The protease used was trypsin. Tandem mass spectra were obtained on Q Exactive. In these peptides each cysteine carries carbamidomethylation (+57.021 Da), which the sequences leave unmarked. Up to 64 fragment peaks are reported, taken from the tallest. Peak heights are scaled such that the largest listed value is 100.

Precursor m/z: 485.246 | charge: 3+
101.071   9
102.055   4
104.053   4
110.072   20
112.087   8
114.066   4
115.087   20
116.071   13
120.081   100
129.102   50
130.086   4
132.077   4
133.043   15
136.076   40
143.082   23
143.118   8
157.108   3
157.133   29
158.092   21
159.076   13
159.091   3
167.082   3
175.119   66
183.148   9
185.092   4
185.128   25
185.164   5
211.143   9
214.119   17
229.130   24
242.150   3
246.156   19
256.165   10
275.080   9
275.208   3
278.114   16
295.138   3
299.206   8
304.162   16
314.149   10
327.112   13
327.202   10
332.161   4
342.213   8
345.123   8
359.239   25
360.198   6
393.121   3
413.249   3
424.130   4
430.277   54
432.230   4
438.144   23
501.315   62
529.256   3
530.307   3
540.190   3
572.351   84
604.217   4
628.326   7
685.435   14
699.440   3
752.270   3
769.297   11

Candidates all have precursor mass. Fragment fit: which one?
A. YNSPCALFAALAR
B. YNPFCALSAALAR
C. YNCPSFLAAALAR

C.

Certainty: 0.99
Assignments: y_1 = 175.119 | y_2 = 246.156 | y_3 = 359.239 | y_4 = 430.277 | y_5 = 501.315 | y_6 = 572.351 | y_7 = 685.435 | b_2 = 278.114 | b_3 = 438.144 | b_6 = 769.297 | y_1-H2O = 157.108 | y_1-NH3 = 158.092 | y_2-NH3 = 229.130 | y_3-NH3 = 342.213 | y_4-NH3 = 413.249 | b_5-H2O = 604.217 | b_6-NH3 = 752.270 | internal-AA-CO = 115.087 | internal-AA = 143.082 | internal-LA-CO = 157.133 | internal-PS-H2O = 167.082 | internal-PS = 185.092 | internal-LA = 185.128 | internal-AAA = 214.119 | internal-LAA = 256.165 | internal-NC = 275.080 | internal-PSF-H2O = 314.149 | internal-CPS-H2O = 327.112 | internal-LAAA = 327.202 | internal-PSF = 332.161 | internal-CPS = 345.123 | Imm-R-NH3 = 112.087 | Imm-F = 120.081 | Imm-C(cam) = 133.043 | Imm-Y = 136.076